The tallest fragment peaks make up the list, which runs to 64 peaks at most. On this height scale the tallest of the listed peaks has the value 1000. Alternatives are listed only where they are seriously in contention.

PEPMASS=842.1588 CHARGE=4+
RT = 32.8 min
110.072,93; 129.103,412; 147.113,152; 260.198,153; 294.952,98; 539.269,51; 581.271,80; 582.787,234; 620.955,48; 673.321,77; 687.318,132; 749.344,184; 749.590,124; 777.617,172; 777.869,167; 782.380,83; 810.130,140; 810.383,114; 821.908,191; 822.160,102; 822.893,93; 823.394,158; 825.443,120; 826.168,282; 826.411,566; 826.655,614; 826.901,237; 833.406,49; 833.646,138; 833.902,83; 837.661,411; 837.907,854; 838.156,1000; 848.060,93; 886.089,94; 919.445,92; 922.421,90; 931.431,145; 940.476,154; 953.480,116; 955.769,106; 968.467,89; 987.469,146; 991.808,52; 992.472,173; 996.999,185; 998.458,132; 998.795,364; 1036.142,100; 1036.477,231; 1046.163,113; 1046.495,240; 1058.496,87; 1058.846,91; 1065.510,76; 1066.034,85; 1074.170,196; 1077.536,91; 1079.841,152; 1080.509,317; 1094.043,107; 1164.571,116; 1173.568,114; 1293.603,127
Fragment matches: 147.113 is y1 +K, 260.198 is y2 +I, 825.443 is y7, 940.476 is y8 +D, 1077.536 is y9 +H, 539.269 is y9^2+, 1164.571 is y10 +S, 582.787 is y10^2+, 1293.603 is y11 +E, 953.480 is y17^2+, 996.999 is y18^2+ +S, 1065.510 is y19^2+ +H, 1094.043 is y20^2+ +G, 782.380 is y22^3+ +SA, 886.089 is y25^3+ +SSH, 991.808 is y28^3+ +AM[+15.9949]V, 1046.163 is y29^3+ +Y, 1079.841 is y30^3+ +T, 810.130 is y30^4+, 687.318 is b13^2+, 822.893 is b16^2+ +SLA, 620.955 is b18^3+ +SE, 987.469 is b19^2+ +L, 998.458 is b28^3+, 1036.142 is b29^3+ +I, 129.103 is y1-H2O, 581.271 is b11-H2O^2+, 922.421 is b18-NH3^2+, 837.661 is parent-H2O^4+, 837.907 is parent-NH3^4+, 110.072 is imm. H, 810.383 is y30^4+ M+1, 823.394 is b16^2+ M+1, 838.156 is parent-NH3^4+ M+1, 998.795 is b28^3+ M+1, 1036.477 is b29^3+ M+1, 1046.495 is y29^3+ M+1
Leading candidate: KTYAM[+15.9949]VSSHSAGHSLASELVESHDGHEEIIK
Assignment confidence: secure
Elemental formula: C143H225N41O51S
Calculated mass: 3364.5994 Da
Precursor mass error: +2.0 ppm
Bonds covered: 20 of 30
From protein: Tuftelin (TUFT1, Q9NNX1)
Taxon: Homo sapiens

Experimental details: The sample is from Homo sapiens. Proteolysis: trypsin. Note that fragmentation was by HCD.